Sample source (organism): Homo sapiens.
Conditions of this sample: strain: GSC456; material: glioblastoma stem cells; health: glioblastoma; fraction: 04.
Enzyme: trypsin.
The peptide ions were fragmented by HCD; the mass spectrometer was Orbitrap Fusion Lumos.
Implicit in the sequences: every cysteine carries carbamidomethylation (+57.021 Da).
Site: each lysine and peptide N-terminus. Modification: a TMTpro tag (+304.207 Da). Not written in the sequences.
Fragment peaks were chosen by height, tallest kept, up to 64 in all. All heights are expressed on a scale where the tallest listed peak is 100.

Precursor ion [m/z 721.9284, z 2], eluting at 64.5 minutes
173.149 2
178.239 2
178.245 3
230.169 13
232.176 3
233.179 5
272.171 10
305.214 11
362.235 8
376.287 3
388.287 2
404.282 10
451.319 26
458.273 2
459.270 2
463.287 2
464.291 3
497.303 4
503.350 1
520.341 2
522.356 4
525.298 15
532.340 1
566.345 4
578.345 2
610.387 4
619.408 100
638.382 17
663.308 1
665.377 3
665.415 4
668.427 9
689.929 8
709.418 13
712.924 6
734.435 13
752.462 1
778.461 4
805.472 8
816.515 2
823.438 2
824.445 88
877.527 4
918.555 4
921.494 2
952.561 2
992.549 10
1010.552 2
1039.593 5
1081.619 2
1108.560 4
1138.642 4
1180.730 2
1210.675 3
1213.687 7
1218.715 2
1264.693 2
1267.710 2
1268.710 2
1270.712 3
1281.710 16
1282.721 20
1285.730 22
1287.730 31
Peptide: GYLADPAK
Assignment confidence: 99%
Alternative assignments: none
Mods: only the fixed ones
Calculated monoisotopic mass: 1441.8426 Da
Mass error: -0.3 ppm
Cleavages seen: 7 of 7
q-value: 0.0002
Protein: Large ribosomal subunit protein uL15m (MRPL15, Q9P015)
Residues: 221-228
Taxon: Homo sapiens
Labelled peaks:
whole tag 305.21
b1 362.24
y1 451.32
a2 497.30
y2 522.36
b2 525.30
a3 610.39
y3 619.41
b3 638.38
b4 709.42
prec-H2O++ 712.92
y4 734.44
y5 805.47
b5 824.45
y6 918.56
b6 921.49
y7 1081.62